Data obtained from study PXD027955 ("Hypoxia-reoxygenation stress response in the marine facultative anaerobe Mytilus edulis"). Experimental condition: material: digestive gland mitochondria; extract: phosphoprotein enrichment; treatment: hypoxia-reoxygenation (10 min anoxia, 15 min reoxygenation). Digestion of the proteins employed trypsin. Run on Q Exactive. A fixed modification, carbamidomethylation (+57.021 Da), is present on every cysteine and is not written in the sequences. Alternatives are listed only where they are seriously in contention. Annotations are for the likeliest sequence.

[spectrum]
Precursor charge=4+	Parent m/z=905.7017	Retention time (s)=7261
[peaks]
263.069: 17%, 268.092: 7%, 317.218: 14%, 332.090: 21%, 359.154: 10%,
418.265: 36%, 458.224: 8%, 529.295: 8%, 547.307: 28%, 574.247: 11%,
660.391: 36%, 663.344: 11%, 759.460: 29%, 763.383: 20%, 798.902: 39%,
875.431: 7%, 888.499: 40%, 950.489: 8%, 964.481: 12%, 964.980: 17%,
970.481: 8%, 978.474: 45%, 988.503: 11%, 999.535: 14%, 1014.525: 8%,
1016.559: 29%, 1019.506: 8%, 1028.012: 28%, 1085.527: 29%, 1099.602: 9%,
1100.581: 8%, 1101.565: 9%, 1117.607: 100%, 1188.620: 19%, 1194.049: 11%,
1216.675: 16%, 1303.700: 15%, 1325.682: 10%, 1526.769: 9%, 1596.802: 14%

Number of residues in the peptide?
It has 33 residues.

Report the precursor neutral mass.
3618.778 Da, from (m/z − 1.00728) × 4.

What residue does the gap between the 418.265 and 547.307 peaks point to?
With a residue mass of 129.043, glutamate (E) matches the gap of 129.042.

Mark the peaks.
mz,ion
263.07,internal DM[+15.9949]
317.22,y3
359.15,internal TQE
418.27,y4
458.22,internal VTQE
529.30,y5-H2O
547.31,y5
574.25,internal PDFVD
660.39,y6
663.34,b12 2+
759.46,y7
763.38,b14 2+
798.90,b15 2+
875.43,b8
888.50,y8
978.47,b18 2+
988.50,b9
999.54,y9-NH3
1016.56,y9
1019.51,b19-NH3 2+
1028.01,b19 2+
1085.53,b20 2+
1099.60,y10-H2O
1100.58,y10-NH3
1117.61,y10
1188.62,b11
1194.05,b22-NH3 2+
1216.68,y11
1303.70,y12
1325.68,b12
1596.80,b15

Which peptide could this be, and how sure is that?
GPVNTDKYLSIHAEAPDFVDM[+15.9949]SVTQEVLETGIK
Match probability: 99%

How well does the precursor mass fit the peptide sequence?
The theoretical m/z is 905.7014, which gives an error of +0.4 ppm.